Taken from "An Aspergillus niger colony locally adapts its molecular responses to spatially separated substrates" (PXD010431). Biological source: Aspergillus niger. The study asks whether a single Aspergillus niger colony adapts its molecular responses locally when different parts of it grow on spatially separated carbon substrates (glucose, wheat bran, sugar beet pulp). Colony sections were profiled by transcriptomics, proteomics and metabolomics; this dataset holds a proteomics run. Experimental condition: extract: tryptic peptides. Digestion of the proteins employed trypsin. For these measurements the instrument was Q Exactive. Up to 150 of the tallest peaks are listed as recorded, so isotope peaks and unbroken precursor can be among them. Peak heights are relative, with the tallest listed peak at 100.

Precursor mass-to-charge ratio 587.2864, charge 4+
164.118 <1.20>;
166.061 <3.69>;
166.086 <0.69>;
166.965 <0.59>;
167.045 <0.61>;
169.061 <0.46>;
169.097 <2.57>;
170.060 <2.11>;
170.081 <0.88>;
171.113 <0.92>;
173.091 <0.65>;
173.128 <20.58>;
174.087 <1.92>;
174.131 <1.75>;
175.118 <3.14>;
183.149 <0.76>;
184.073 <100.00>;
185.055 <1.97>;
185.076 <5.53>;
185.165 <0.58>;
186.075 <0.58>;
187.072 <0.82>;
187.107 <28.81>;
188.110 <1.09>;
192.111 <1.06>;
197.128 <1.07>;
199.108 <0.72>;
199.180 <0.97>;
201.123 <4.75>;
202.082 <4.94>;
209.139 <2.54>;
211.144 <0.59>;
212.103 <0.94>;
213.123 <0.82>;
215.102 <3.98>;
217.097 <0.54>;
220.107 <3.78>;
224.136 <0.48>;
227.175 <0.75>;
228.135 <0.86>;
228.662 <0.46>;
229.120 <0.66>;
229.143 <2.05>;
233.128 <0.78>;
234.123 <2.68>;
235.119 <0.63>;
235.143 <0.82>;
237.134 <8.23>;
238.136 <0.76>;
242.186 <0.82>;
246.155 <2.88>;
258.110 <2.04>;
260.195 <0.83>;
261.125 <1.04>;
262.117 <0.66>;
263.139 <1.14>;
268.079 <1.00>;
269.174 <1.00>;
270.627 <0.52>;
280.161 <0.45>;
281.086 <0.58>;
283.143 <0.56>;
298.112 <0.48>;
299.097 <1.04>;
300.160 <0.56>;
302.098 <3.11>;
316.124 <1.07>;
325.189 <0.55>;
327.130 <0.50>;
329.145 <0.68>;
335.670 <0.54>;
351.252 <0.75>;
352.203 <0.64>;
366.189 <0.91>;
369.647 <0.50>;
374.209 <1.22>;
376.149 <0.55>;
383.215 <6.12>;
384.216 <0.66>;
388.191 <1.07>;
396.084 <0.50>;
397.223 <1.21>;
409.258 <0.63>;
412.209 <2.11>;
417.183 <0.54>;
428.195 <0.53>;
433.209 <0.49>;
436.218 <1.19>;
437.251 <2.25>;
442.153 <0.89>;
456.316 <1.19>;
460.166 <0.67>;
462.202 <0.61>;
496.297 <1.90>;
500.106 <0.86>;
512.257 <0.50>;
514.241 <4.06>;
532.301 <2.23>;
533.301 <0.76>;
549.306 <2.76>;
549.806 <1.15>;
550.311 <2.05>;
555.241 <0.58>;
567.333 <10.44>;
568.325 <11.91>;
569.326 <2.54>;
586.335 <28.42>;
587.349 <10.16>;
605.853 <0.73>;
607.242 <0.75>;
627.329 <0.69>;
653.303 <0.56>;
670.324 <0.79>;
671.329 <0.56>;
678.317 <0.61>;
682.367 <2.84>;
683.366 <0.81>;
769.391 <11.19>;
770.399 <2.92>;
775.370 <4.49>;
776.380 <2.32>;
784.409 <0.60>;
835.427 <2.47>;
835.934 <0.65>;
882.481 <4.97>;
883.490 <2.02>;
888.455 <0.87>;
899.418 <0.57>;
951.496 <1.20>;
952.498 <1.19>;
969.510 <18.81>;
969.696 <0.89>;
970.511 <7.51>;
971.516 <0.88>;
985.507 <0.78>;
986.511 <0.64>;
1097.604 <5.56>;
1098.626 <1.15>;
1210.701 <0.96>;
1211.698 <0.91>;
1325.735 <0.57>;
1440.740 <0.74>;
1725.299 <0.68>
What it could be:
- DVNSNFGTADDLKSLSDALHAR | 99%
Modifications: none
Molecular formula: C98H156N30O37
Precursor error: -3.5 ppm
Cleavages seen: 15 of 21
Measured neutral mass: 2345.116 Da
Fragment matches:
  175.118 y1
  187.107 a2
  188.110 a2 isotope
  192.111 y3++
  215.102 b2
  246.155 y2
  298.112 int. NSN-H2O
  302.098 int. ADD
  316.124 int. NSN
  329.145 b3
  366.189 y3-NH3
  383.215 y3
  384.216 y3 isotope
  496.297 y4
  549.306 y10++
  549.806 y10++ isotope
  567.333 y5
  605.853 y11++
  682.367 y6
  683.366 y6 isotope
  769.391 y7
  770.399 y7 isotope
  835.427 y16++
  835.934 y16++ isotope
  882.481 y8
  883.490 y8 isotope
  951.496 y9-H2O
  952.498 y9-H2O isotope
  969.510 y9
  970.511 y9 isotope
  971.516 y9 2nd isotope
  1097.604 y10
  1440.740 y13